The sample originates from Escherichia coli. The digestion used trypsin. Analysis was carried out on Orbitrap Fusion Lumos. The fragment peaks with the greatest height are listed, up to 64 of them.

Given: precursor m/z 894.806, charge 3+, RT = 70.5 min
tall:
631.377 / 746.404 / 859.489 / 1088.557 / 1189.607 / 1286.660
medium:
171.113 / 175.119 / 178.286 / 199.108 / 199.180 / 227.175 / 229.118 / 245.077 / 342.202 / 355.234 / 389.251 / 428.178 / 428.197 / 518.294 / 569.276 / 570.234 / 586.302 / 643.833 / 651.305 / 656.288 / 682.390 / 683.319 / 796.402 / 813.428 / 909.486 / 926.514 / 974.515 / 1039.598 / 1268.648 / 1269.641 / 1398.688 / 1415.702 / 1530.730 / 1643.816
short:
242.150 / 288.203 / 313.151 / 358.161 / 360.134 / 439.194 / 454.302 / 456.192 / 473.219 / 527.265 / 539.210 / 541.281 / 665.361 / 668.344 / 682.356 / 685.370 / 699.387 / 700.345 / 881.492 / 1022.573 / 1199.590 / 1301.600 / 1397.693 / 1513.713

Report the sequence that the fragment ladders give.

Converting the precursor at m/z 894.806 (3+) to neutral mass gives 2681.396 Da.

y series, C-terminal residue first, counted from water plus a proton (19.018):
y1 175.119: +156.101 = R
y2 288.203: +113.084 = L/I
y3 389.251: +101.048 = T
y4 518.294: +129.043 = E
y5 631.377: +113.083 = L/I
y6 746.404: +115.027 = D
y7 859.489: +113.085 = L/I
y8 974.515: +115.026 = D
y9 1088.557: +114.042 = N
y10 1189.607: +101.050 = T
y11 1286.660: +97.053 = P
y12 1415.702: +129.042 = E
y13 1530.730: +115.028 = D
y14 1643.816: +113.086 = L/I
Remainder from the last y ion to MH+: 1038.59 = a gap (residues unknown)

b ions: N-terminus first, starting mass one proton (1.007):
b2 227.175: +226.168 = possibly L/I + L/I
b3 355.234: +128.059 = Q
b4 454.302: +99.068 = V
b ion 682.390: +228.088 = a gap (could be M + P, or N + N, in either order)
b ion 813.428: +131.038 = M
b ion 926.514: +113.086 = L/I
b ion 1039.598: +113.084 = L/I

Putting the steps together: {226.168}QV{228.088}MLLLDEPTNDLDLETLR. This is not a full sequence. Leu and Ile weigh the same, so both are written L.

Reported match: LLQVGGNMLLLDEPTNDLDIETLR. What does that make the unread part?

The gap of 226.168 is LL, calculated 226.168.
The gap of 228.088 is GGN, calculated 228.086.
Peptide mass: 2681.395 Da (calculated).

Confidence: very strong, 99%
Identified fragments:
171.113,int. PT-28
175.119,y1
199.108,int. PT
199.180,a2
227.175,b2
229.118,int. LD
242.150,int. LQ
245.077,int. DE
288.203,y2
313.151,int. PTN
342.202,int. LLD
355.234,b3
358.161,int. LDE
360.134,int. GGNM
389.251,y3
428.178,int. PTND
454.302,b4
518.294,y4
586.302,y10-18^2
631.377,y5
643.833,y11^2
656.288,int. PTNDLD
665.361,b7-17
682.390,b7
746.404,y6
796.402,b8-17
813.428,b8
859.489,y7
909.486,b9-17
926.514,b9
974.515,y8
1022.573,b10-17
1039.598,b10
1088.557,y9
1189.607,y10
1268.648,y11-18
1269.641,y11-17
1286.660,y11
1397.693,y12-18
1398.688,y12-17
1415.702,y12
1513.713,y13-17
1530.730,y13
1643.816,y14